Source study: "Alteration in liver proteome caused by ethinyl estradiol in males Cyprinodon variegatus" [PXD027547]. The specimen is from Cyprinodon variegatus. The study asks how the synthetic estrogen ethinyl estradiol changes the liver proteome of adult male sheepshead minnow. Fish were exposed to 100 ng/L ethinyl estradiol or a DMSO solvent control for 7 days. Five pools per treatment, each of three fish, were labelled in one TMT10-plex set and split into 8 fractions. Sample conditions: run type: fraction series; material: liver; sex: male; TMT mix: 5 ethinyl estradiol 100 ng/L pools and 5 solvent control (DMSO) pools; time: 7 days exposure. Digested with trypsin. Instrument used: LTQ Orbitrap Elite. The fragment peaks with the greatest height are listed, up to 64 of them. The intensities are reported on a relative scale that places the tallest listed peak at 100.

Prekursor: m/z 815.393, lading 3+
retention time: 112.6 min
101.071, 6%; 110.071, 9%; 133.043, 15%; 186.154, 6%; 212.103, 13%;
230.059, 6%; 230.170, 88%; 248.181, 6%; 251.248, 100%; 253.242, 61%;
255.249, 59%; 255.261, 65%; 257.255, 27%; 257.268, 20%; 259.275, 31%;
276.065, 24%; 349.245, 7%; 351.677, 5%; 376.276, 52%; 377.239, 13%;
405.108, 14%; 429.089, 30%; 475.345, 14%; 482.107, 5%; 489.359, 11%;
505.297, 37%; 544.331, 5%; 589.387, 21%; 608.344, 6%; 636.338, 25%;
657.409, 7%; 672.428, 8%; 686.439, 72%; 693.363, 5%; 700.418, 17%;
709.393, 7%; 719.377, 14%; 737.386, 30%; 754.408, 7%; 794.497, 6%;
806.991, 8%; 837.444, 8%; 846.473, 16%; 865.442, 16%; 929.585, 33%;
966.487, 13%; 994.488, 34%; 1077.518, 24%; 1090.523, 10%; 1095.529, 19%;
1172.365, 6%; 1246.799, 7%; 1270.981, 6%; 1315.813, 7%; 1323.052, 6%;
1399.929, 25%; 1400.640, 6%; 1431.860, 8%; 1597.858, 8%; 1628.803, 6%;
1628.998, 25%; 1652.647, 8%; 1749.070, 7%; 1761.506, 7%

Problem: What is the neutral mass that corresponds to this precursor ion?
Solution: Applying (m/z − 1.00728) × 3 yields 2443.157 Da.

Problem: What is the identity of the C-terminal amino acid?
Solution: Lysine (K).

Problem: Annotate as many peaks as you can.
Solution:
y1+	376.276
y2+	475.345
y3+	589.387
y4+	686.439
y5+	846.473
b1+	377.239
b2+	505.297
b3+	636.338
b4+	737.386
b5+	865.442
b6+	994.488
b7+	1095.529
b4-H2O+	719.377
b7-H2O+	1077.518
a1+	349.245
a3+	608.344
a4+	709.393
a5+	837.444
a6+	966.487
C(cam)DE internal	405.108
immonium Q	101.071
immonium C(cam)	133.043
tag ion	230.170

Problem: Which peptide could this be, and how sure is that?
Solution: (tmt)-FQMTQETVC(cam)DEC(cam)PNVK(tmt), 0.99

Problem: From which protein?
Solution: DnaJ homolog subfamily B member 11 (A0A3Q2FRQ4), residues 179 to 194.

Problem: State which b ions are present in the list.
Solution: b1, b2, b3, b4, b5, b6 and b7.

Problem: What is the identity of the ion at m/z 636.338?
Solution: The ion b3+ gives the peak at m/z 636.338; it corresponds to the first 3 residues (FQM), charge 1+.